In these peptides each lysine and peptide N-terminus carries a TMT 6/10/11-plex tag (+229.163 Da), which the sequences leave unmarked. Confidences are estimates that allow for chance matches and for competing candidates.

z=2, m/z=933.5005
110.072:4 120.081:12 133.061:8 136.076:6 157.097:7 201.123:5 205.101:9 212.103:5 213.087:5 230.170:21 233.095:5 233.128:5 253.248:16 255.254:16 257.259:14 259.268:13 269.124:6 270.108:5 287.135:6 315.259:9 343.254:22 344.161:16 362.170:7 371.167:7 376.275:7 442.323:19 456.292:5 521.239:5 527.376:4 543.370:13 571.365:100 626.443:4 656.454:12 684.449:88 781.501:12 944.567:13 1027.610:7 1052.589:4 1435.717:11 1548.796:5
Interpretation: LVEIPYTASLGQTMN - confident, 99%
Modifications: only the fixed ones | Calculated monoisotopic mass: 1864.9807 Da | Precursor mass error: +3.1 ppm | Neutral mass: 1864.986 Da
Peak annotations:
110.072:4(n/a) 120.081:12(n/a) 133.061:8(y1) 136.076:6(imm. Y) 157.097:7(n/a) 201.123:5(int. SL) 205.101:9(int. TM-CO) 212.103:5(n/a) 213.087:5(n/a) 230.170:21(tag ion) 233.095:5(int. TM) 233.128:5(n/a) 253.248:16(n/a) 255.254:16(n/a) 257.259:14(n/a) 259.268:13(n/a) 269.124:6(int. GQT-H2O) 270.108:5(n/a) 287.135:6(int. GQT) 315.259:9(a1) 343.254:22(b1) 344.161:16(int. PYT-H2O) 362.170:7(int. PYT) 371.167:7(n/a) 376.275:7(n/a) 442.323:19(b2) 456.292:5(n/a) 521.239:5(n/a) 527.376:4(n/a) 543.370:13(a3) 571.365:100(b3) 626.443:4(n/a) 656.454:12(a4) 684.449:88(b4) 781.501:12(b5) 944.567:13(b6) 1027.610:7(b7-H2O) 1052.589:4(n/a) 1435.717:11(n/a) 1548.796:5(n/a)

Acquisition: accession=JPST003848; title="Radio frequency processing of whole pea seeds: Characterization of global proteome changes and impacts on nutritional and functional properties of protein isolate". The sample was taken from Lathyrus oleraceus subsp. oleraceus. Sample details: material: seed protein isolate. The sample was digested using trypsin. The spectra were recorded on Q Exactive.